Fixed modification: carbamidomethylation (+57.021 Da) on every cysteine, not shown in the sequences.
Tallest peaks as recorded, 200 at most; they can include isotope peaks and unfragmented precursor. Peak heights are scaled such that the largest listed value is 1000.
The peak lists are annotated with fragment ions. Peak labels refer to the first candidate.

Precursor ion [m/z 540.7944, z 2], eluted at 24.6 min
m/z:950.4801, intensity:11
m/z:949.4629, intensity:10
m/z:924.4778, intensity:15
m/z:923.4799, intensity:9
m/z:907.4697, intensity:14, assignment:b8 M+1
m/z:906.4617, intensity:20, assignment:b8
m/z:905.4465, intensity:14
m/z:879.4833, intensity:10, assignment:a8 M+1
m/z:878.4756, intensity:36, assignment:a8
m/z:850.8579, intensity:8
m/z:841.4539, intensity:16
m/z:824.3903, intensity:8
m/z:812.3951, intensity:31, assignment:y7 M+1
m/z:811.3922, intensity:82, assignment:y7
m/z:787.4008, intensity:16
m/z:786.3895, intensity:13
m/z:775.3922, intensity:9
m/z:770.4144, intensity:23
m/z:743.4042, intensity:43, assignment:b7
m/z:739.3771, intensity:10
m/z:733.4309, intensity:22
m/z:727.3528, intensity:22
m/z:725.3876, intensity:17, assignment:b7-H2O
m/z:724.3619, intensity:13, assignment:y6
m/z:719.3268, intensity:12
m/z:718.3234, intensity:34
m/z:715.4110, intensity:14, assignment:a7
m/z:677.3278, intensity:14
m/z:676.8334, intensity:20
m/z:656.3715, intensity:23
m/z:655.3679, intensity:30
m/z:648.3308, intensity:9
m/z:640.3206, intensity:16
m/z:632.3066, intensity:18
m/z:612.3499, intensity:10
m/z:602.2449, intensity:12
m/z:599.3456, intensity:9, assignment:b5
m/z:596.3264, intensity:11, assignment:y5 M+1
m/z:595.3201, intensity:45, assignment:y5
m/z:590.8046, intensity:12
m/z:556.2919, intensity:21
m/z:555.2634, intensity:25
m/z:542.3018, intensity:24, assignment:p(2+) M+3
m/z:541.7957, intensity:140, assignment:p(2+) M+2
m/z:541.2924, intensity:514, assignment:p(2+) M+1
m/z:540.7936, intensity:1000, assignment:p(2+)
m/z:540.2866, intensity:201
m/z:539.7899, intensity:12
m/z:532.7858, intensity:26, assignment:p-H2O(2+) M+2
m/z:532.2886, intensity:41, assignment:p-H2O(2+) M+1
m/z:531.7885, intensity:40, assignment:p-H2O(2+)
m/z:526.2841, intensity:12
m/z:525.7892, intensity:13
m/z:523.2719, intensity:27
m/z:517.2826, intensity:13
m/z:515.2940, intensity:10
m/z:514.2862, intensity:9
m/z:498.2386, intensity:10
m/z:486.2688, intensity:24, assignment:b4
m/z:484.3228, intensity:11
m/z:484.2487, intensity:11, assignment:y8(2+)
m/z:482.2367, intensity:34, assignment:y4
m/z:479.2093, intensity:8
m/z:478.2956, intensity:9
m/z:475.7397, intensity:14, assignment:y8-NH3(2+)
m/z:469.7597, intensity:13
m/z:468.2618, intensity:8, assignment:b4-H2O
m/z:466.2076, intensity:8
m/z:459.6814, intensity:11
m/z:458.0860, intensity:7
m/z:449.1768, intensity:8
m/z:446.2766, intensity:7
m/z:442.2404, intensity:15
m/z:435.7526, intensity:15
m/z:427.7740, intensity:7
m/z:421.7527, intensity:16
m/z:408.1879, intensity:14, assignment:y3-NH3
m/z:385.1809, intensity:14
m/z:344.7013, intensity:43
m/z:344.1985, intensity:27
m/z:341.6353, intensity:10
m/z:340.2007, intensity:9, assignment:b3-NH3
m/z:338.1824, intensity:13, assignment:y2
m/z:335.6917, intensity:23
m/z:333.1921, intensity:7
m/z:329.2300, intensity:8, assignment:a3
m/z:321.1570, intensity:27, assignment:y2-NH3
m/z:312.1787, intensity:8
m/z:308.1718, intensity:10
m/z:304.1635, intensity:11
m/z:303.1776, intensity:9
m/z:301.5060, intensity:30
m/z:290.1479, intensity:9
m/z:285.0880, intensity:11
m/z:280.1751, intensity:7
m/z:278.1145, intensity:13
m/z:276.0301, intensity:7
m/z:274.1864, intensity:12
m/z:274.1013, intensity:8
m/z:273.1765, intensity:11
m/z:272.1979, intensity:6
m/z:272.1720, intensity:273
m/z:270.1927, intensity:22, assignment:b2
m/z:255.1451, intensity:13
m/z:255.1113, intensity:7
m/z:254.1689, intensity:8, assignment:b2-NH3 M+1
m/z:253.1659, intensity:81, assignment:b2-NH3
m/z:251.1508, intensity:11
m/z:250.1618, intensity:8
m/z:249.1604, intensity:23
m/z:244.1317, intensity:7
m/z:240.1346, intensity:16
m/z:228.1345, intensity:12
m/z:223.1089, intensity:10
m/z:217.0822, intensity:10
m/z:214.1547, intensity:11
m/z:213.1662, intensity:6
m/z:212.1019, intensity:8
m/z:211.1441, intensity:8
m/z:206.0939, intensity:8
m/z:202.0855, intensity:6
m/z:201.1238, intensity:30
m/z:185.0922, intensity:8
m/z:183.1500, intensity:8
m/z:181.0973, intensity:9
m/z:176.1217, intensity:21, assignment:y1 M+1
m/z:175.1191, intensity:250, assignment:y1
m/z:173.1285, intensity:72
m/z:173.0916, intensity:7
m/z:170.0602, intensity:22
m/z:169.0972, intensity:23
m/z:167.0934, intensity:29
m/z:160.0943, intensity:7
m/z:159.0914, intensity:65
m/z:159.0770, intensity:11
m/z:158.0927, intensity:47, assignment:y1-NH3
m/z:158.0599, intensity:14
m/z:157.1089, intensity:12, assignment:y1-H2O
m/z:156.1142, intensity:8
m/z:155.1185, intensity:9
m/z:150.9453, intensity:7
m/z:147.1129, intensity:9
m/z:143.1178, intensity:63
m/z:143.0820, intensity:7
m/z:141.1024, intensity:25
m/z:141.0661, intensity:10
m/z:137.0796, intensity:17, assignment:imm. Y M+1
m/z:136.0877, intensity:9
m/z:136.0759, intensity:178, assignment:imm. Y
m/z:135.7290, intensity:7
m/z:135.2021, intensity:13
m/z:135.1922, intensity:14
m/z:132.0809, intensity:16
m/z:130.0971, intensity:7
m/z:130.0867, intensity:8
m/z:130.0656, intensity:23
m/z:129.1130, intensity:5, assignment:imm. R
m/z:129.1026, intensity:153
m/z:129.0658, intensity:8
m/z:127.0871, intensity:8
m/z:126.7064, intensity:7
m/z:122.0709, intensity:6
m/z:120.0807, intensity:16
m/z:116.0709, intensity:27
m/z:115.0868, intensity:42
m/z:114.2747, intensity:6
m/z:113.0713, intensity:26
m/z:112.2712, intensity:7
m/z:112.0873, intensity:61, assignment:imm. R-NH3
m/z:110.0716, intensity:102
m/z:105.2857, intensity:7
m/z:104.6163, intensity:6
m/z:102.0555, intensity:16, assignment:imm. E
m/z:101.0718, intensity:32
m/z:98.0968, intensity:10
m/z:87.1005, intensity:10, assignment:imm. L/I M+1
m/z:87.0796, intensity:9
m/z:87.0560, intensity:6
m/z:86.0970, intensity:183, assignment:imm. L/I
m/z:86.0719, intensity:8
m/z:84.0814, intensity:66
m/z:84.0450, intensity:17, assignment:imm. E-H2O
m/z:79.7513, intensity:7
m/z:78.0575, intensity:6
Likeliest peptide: LRSELGSYR
Estimated probability: 0.99
Chemical formula: C46H77N15O15
Calculated mass: 1079.5724 Da
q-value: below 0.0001
Source protein: SEC-C domain-containing protein (OGH68_12980, A0ABY6I8J0)
Position in protein: 205-213
Species: Streptomyces peucetius
Residues whose order the peaks leave open: G6-S7

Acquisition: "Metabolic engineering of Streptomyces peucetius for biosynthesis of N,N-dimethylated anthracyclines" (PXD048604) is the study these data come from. Sample: Streptomyces peucetius subsp. caesius. Cleavage enzyme: trypsin. MS2 spectra: HCD, acquired on Q Exactive HF.